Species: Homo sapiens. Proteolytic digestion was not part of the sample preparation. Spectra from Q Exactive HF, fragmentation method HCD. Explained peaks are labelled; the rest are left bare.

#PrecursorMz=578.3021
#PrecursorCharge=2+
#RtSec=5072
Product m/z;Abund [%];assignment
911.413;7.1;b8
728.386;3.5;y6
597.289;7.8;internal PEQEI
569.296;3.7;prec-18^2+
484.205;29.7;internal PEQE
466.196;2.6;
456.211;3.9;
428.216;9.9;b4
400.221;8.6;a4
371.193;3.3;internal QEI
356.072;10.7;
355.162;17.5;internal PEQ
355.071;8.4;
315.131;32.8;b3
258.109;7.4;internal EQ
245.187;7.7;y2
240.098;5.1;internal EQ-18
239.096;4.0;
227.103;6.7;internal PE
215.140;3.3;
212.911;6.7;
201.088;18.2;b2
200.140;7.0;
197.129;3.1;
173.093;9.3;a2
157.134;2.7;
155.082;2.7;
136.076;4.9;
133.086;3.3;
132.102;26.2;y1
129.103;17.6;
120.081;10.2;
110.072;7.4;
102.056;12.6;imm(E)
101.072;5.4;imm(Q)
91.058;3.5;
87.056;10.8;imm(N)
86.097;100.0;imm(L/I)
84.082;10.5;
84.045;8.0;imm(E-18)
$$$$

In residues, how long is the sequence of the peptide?
A total of 10 residues.

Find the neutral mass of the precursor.
First m/z − 1.00728, then × 2: 1154.590 Da.

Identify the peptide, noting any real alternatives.
AENLPEQEIL, very strong, 99%

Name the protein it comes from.
Cytoplasmic dynein 1 heavy chain 1 (DYNC1H1, Q14204), residues 2128 to 2137.